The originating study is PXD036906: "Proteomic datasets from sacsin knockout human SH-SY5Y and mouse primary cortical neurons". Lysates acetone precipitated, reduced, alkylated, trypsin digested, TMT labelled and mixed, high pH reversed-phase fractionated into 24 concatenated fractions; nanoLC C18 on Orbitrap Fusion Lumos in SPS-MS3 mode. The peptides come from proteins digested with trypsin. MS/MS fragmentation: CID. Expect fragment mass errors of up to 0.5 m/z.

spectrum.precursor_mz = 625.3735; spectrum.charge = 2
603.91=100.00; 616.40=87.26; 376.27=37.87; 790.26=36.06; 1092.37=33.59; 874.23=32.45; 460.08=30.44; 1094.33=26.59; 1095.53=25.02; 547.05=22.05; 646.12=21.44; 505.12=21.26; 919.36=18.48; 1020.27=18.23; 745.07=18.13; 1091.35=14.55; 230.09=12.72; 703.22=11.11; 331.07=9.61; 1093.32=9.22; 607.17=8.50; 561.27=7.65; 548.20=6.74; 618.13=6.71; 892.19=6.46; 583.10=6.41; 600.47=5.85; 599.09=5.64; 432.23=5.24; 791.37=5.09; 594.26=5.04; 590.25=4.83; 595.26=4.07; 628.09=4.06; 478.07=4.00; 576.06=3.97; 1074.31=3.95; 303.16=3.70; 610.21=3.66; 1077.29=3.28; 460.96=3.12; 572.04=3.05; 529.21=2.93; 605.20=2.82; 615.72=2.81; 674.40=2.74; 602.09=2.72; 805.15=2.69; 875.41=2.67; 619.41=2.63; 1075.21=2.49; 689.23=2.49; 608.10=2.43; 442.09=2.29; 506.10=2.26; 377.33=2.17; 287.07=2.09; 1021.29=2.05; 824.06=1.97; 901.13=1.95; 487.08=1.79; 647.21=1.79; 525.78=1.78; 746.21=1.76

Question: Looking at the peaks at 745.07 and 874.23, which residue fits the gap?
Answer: The residue matching the gap of 129.16 is glutamate (E), residue mass 129.04.

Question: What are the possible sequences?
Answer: [TMT6plex]-TESVVEK[TMT6plex]
Certainty: 0.99

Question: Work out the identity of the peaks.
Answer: 303.16 = a1, 331.07 = b1, 442.09 = b2-H2O, 460.08 = b2, 460.96 = b2 isotope, 487.08 = y2-H2O, 505.12 = y2, 506.10 = y2 isotope, 529.21 = b3-H2O, 547.05 = b3, 548.20 = b3 isotope, 616.40 = p-H2O++, 618.13 = a4, 628.09 = b4-H2O, 646.12 = b4, 647.21 = b4 isotope, 703.22 = y4, 745.07 = b5, 746.21 = b5 isotope, 790.26 = y5, 791.37 = y5 isotope, 874.23 = b6, 875.41 = b6 isotope, 919.36 = y6

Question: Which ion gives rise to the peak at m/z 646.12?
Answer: m/z 646.12 is labelled b4, which refers to the first 4 residues (TESV), charge 1+.

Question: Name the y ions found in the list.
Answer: y2, y4, y5 and y6.

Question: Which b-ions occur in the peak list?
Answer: b1, b2, b3, b4, b5 and b6.